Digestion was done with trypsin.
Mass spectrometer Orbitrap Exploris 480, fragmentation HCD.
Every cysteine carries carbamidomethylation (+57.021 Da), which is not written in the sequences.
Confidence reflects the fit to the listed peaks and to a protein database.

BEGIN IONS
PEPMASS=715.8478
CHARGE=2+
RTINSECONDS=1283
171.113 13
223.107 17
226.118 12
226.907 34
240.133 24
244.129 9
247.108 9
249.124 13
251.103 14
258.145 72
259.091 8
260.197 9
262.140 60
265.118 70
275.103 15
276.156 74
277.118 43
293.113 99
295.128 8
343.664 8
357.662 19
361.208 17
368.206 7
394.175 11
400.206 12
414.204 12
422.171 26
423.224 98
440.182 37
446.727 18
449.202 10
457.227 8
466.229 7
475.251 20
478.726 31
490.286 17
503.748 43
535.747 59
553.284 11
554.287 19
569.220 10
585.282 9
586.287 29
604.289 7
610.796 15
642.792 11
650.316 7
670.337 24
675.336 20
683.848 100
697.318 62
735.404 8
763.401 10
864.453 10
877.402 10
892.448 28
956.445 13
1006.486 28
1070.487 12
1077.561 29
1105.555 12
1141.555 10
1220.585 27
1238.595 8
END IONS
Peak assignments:
| m/z | ion |
|---|---|
| 262.140 | y2 |
| 361.208 | y3 |
| 475.251 | y4 |
| 604.289 | y5 |
| 877.402 | y7 |
| 554.287 | b4 |
| 357.662 | b5++ |
| 414.204 | b6++ |
| 956.445 | b7 |
| 478.726 | b7++ |
| 1070.487 | b8 |
| 535.747 | b8++ |
| 585.282 | b9++ |
| 642.792 | b10++ |
| 244.129 | y2-H2O |
| 586.287 | y5-H2O |
| 400.206 | b3-NH3 |
| 490.286 | b4-CH4SO |
| 650.316 | b5-CH4SO |
| 763.401 | b6-CH4SO |
| 892.448 | b7-CH4SO |
| 1006.486 | b8-CH4SO |
| 1105.555 | b9-CH4SO |
| 1220.585 | b10-CH4SO |
| 683.848 | precursor-CH4SO++ |
Best match: M(+15.99)RIHCLENVDK
Conf.: 0.99
Modified residues: oxidation on M1; Theoretical neutral mass: 1429.6806 Da; Explained intensity: 36%; Bond coverage: 7 of 10; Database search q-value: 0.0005; Neutral mass: 1429.681 Da; Residues the ladder does not order: M1-H4